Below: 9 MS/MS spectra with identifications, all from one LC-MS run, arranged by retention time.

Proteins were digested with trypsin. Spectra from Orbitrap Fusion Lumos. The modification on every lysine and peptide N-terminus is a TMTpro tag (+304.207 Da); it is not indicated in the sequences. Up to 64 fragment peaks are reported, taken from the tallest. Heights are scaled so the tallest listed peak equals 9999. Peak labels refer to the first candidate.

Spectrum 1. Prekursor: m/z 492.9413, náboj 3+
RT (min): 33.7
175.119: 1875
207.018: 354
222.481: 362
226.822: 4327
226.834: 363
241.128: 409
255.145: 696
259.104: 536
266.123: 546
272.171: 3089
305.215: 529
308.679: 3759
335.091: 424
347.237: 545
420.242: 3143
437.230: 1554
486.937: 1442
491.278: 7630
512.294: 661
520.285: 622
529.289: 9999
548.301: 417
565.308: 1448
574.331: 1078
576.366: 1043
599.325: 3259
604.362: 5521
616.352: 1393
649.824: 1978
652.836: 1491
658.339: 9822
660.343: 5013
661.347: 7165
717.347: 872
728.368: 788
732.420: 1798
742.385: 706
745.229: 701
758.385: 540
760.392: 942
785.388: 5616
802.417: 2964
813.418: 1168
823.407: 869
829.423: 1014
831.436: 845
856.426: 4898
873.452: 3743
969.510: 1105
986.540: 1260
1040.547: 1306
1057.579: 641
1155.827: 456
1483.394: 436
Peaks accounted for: {"175.119": "y1 +R", "272.171": "y2 +P", "616.352": "y5 +STR", "308.679": "y5^2+", "802.417": "y7 +GE", "873.452": "y8 +A", "437.230": "y8^2+", "986.540": "y9 +L", "1057.579": "y10 +A", "529.289": "y10^2+", "420.242": "b1 +D", "491.278": "b2 +A", "604.362": "b3 +L", "732.420": "b5 +AG", "255.145": "y2-17", "512.294": "y4-17", "599.325": "y5-17", "728.368": "y6-17", "785.388": "y7-17", "856.426": "y8-17", "969.510": "y9-17", "1040.547": "y10-17", "520.285": "y10-18^2+", "576.366": "a3", "486.937": "prec-18^3+", "305.215": "tag ion"}
Proposed peptides:
  DALAGESTRPR, 99%
Explained intensity: 61%
Residues the ladder does not order: S7-R9

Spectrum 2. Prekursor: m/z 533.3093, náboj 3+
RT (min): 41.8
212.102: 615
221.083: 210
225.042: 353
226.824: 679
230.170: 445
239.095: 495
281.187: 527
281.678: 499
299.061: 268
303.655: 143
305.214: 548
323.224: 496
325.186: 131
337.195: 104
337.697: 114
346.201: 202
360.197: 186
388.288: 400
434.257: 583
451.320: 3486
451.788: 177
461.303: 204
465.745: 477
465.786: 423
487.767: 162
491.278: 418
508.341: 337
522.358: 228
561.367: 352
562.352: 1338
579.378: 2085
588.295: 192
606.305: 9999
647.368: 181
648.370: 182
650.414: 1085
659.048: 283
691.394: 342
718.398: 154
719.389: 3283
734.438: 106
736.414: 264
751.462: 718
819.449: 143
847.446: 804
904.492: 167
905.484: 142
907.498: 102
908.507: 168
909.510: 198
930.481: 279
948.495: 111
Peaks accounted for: {"451.320": "y1 +K", "579.378": "y2 +Q", "650.414": "y3 +A", "751.462": "y4 +T", "434.257": "b1 +E", "491.278": "b2 +G", "606.305": "b3 +D", "719.389": "b4 +I", "847.446": "b5 +Q", "948.495": "b6 +T", "561.367": "y2-18", "562.352": "y2-17", "281.678": "y2-17^2+", "734.438": "y4-17", "588.295": "b3-18", "930.481": "b6-18", "691.394": "a4", "819.449": "a5", "305.214": "tag ion"}
Proposed peptides:
  EGDIQTAQK, 90%
Explained intensity: 74%
Residues the ladder does not order: none

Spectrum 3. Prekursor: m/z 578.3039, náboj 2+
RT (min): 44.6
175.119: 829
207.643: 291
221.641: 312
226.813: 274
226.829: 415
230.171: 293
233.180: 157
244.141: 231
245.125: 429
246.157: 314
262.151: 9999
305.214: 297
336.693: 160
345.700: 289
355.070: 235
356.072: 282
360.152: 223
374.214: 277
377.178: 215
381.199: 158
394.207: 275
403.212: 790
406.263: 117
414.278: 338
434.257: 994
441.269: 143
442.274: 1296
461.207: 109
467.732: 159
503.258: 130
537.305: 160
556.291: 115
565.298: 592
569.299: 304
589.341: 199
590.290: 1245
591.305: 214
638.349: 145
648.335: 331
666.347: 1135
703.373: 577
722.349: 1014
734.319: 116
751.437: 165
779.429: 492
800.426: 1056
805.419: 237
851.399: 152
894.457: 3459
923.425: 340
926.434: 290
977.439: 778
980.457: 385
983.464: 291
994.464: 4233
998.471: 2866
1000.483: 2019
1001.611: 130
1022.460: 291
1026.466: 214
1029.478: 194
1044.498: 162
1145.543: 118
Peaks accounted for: {"175.119": "y1 +R", "262.151": "y2 +S", "377.178": "y3 +D", "591.305": "y5 +TL", "722.349": "y6 +M", "434.257": "b1 +E", "565.298": "b2 +M", "666.347": "b3 +T", "779.429": "b4 +L", "894.457": "b5 +D", "244.141": "y2-18", "245.125": "y2-17", "360.152": "y3-17", "648.335": "b3-18", "406.263": "a1", "537.305": "a2", "638.349": "a3", "751.437": "a4", "569.299": "prec-18^2+", "461.207": "int(MTLD)", "305.214": "tag ion"}
Proposed peptides:
  EMTLDSR, 99%
Explained intensity: 49%
Residues the ladder does not order: none
Apparently also in the isolation window: HFTDEPISEAQR [z=3] - y3 374.214, y4 503.258, b2 589.341, y5 590.290, y6 703.373, y7 800.426, b4 805.419, y9 1044.498, y10 1145.543

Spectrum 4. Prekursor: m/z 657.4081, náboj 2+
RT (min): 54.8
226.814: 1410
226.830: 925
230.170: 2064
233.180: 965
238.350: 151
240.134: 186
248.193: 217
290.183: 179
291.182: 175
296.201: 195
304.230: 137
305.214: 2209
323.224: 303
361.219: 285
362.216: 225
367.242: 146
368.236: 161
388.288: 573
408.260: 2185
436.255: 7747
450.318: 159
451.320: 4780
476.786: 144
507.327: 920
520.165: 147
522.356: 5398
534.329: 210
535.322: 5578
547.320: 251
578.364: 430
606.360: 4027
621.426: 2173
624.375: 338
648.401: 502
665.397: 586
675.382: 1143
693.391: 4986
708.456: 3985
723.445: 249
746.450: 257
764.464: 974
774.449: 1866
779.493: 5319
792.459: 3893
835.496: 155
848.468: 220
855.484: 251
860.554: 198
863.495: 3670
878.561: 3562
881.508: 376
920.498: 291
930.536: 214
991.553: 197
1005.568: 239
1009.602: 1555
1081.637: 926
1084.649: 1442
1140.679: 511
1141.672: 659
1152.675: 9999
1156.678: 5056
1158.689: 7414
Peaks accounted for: {"451.320": "y1 +K", "522.356": "y2 +A", "621.426": "y3 +V", "708.456": "y4 +S", "779.493": "y5 +A", "878.561": "y6 +V", "436.255": "b1 +M", "535.322": "b2 +V", "606.360": "b3 +A", "693.391": "b4 +S", "792.459": "b5 +V", "863.495": "b6 +A", "860.554": "y6-18", "675.382": "b4-18", "774.449": "b5-18", "408.260": "a1", "507.327": "a2", "578.364": "a3", "665.397": "a4", "764.464": "a5", "835.496": "a6", "648.401": "prec-18^2+", "305.214": "tag ion"}
Proposed peptides:
  MVASVAK, 99%
Explained intensity: 63%
Residues the ladder does not order: none

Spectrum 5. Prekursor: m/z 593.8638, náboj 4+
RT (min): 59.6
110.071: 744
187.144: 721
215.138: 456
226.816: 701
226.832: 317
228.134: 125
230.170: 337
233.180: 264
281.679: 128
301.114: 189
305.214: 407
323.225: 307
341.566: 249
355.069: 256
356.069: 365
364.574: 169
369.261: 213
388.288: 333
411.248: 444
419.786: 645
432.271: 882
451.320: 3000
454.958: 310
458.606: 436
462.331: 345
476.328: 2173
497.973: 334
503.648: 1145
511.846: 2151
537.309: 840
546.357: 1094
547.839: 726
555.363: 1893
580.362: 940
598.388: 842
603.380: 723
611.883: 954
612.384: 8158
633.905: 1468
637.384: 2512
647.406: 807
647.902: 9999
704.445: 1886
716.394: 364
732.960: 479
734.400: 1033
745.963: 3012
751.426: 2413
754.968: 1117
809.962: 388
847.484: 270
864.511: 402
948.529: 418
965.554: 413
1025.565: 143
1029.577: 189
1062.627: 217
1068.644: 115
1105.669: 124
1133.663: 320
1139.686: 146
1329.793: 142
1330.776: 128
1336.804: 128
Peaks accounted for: {"451.320": "y1 +K", "580.362": "y2 +E", "637.384": "y3 +G", "751.426": "y4 +N", "864.511": "y5 +I", "965.554": "y6 +T", "369.261": "b1^2+ +K", "419.786": "b2^2+ +T", "476.328": "b3^2+ +I", "511.846": "b4^2+ +A", "555.363": "b5^2+ +S", "612.384": "b6^2+ +N", "647.902": "b7^2+ +A", "704.445": "b8^2+ +I", "754.968": "b9^2+ +T", "281.679": "y2-18^2+", "734.400": "y4-17", "847.484": "y5-17", "948.529": "y6-17", "546.357": "b5-18^2+", "603.380": "b6-18^2+", "745.963": "b9-18^2+", "187.144": "int(TI-28)", "215.138": "int(TI)", "228.134": "int(IN)", "301.114": "int(NGE)", "305.214": "tag ion"}
Proposed peptides:
  KTIASNAITINGEK, 99%
Explained intensity: 74%
Residues the ladder does not order: none

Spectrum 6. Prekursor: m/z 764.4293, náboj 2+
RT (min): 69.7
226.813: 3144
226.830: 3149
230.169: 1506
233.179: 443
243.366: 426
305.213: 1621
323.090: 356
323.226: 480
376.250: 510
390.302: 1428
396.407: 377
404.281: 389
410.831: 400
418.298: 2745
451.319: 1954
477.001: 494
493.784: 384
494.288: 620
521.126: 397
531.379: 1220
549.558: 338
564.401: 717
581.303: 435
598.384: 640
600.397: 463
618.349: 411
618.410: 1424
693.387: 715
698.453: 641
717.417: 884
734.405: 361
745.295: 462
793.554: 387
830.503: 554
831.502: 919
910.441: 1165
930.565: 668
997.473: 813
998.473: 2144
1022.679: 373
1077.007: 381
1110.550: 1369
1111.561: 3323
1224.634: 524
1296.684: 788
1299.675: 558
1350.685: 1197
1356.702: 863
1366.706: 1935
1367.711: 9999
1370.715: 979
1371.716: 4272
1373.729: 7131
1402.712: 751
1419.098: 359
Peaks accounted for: {"581.303": "y5", "910.441": "y8 +PMT", "997.473": "y9 +S", "1110.550": "y10 +I", "418.298": "b1 +I", "531.379": "b2 +I", "618.410": "b3 +S", "600.397": "b3-18", "390.302": "a1", "305.213": "tag ion"}
Proposed peptides:
  IISPMTGYVSR, 90%
Explained intensity: 18%
Residues the ladder does not order: P4-T6, G7-R11

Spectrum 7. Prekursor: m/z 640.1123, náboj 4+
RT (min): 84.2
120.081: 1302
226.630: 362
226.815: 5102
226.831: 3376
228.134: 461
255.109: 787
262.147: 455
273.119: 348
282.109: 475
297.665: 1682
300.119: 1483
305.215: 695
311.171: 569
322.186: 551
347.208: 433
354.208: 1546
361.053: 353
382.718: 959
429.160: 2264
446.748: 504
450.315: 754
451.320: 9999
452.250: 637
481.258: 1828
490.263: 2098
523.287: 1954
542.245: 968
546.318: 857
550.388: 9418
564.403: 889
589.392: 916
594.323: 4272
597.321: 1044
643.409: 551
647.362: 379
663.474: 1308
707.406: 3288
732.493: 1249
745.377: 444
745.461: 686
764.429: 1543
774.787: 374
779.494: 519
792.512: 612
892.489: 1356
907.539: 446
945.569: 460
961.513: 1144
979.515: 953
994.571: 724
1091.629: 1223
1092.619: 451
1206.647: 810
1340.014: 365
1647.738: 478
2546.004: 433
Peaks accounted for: {"451.320": "y1 +K", "550.388": "y2 +V", "663.474": "y3 +I", "792.512": "y4 +E", "907.539": "y5 +D", "994.571": "y6 +S", "1091.629": "y7 +P", "546.318": "y7^2+", "452.250": "b1 +M(ox)", "523.287": "b2 +A", "594.323": "b3 +A", "707.406": "b4 +L", "764.429": "b5 +G", "892.489": "b6 +Q", "979.515": "b7 +S", "1206.647": "b10 +IGG", "643.409": "b4-64", "961.513": "b7-18", "228.134": "int(IGG)", "255.109": "int(GQS-18)", "273.119": "int(GQS)", "282.109": "int(PSD-18)", "300.119": "int(PSD)", "429.160": "int(PSDE)", "542.245": "int(PSDEI)", "120.081": "imm F", "305.215": "tag ion"}
Proposed peptides:
  M(ox)AALGQSIGGIFPSDEIVK, 99%
Explained intensity: 63%
Residues the ladder does not order: I8-G10, I11-F12

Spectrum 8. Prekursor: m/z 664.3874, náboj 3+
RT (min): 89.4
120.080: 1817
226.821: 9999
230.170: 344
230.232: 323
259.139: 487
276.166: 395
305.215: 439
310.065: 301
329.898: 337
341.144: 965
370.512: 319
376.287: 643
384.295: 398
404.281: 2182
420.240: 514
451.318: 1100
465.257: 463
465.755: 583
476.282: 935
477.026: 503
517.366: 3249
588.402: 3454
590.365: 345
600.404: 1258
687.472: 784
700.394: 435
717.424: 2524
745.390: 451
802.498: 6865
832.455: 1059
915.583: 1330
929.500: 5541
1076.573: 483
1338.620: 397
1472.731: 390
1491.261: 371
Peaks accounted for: {"276.166": "y2 +TR", "476.282": "y4 +TV", "717.424": "y6 +QL", "832.455": "y7 +D", "929.500": "y8 +P", "465.257": "y8^2+", "1076.573": "y9 +F", "404.281": "b1 +V", "517.366": "b2 +L", "588.402": "b3 +A", "687.472": "b4 +V", "802.498": "b5 +D", "915.583": "b6 +L", "259.139": "y2-17", "700.394": "y6-17", "376.287": "a1", "341.144": "int(PDQ)", "120.080": "imm F", "305.215": "tag ion"}
Proposed peptides:
  VLAVDLFPDQLTVTR, 99%
Explained intensity: 66%
Residues the ladder does not order: Q10-L11, T12-V13, T14-R15

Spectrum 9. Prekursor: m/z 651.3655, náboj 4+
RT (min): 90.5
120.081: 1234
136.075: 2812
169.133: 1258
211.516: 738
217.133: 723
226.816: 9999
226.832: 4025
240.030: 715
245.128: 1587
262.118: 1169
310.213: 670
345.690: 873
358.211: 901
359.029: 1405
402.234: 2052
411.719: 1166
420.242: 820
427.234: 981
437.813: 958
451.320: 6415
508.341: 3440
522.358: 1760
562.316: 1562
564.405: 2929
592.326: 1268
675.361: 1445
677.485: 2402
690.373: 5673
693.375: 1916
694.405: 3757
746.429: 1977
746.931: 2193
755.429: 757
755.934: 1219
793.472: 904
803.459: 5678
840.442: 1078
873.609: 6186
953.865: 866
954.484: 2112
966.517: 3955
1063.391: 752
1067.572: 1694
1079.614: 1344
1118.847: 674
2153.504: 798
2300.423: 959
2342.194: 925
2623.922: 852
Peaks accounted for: {"451.320": "y1 +K", "508.341": "y2 +G", "694.405": "y4 +GE", "793.472": "y5 +V", "420.242": "b1 +D", "592.326": "b3 +TA", "693.375": "b4 +T", "840.442": "b5 +F", "954.484": "b6 +N", "1067.572": "b7 +L", "675.361": "b4-18", "358.211": "int(LPF)", "120.081": "imm F"}
Proposed peptides:
  DTATFNLPFISLGQVGEGK, 99%
Explained intensity: 27%
Residues the ladder does not order: T2-A3, P8-Q14, G16-E17
Apparently also in the isolation window: GAEQIYIPVLIK [z=3] - b3 562.316, y2 564.405, y3 677.485, b4 690.373, b5 803.459, y5 873.609, b6 966.517